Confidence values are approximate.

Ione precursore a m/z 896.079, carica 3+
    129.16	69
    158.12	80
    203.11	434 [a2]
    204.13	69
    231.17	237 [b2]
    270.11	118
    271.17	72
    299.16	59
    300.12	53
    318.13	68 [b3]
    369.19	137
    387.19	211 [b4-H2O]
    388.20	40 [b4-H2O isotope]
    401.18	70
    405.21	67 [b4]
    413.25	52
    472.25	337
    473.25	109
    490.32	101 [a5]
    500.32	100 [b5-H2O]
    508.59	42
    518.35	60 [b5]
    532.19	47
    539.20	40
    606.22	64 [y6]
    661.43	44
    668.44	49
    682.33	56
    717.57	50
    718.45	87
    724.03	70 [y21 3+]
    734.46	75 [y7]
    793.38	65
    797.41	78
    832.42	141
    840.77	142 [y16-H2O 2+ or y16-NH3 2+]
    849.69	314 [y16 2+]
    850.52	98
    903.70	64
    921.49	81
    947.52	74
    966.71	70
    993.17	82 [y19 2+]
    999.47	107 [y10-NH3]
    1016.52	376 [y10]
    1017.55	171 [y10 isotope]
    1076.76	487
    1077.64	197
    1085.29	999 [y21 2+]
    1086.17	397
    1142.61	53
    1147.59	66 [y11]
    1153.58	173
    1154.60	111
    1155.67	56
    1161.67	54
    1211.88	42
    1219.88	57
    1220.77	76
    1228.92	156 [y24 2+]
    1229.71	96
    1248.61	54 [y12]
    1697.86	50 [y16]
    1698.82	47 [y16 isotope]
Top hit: MVSSLPSTADPSHQTMPANKQNGSSN
Reliability: 99%
Elemental formula: C108H176N34O42S2
Monoisotopic mass: 2685.2123 Da
Share of listed intensity explained: 50%
Backbone bonds with an ion: 11 of 25
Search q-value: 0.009
Neutral mass: 2685.215 Da
Cleavage: one end was not made by the enzyme
Residues whose order the peaks leave open: M1-V2, P6-S7, T8-D10, P11-Q14, P17-N19, Q21-N26

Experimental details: Sample organism: Homo sapiens. The proteins had been digested by trypsin. Measured on Orbitrap Fusion (HCD). Fragment m/z values are accurate only to about 0.5.